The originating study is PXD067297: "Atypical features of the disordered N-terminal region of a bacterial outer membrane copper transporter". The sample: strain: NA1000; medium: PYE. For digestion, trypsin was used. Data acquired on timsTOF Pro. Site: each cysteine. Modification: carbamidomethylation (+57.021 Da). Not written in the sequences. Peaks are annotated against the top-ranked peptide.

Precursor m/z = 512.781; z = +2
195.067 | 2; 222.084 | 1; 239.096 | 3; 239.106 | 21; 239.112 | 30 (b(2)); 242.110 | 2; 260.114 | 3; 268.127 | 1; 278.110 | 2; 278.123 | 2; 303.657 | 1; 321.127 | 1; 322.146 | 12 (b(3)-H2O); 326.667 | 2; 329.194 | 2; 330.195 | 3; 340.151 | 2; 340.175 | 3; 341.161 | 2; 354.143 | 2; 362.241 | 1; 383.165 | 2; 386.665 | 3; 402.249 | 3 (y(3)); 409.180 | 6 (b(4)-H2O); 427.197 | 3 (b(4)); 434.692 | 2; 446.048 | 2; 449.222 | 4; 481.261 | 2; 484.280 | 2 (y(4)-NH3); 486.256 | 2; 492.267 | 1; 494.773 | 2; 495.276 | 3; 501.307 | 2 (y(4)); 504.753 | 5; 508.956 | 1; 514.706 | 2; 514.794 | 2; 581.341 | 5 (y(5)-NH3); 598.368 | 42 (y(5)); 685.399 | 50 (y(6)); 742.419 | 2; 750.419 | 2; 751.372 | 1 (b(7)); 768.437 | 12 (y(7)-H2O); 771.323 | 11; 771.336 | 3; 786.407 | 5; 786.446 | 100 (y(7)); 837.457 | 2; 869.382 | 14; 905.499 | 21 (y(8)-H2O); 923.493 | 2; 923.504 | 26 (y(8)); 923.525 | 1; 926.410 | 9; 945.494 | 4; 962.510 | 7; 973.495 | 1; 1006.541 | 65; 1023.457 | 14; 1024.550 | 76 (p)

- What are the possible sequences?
  THTSPVQVR (almost certain)

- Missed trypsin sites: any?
  None present.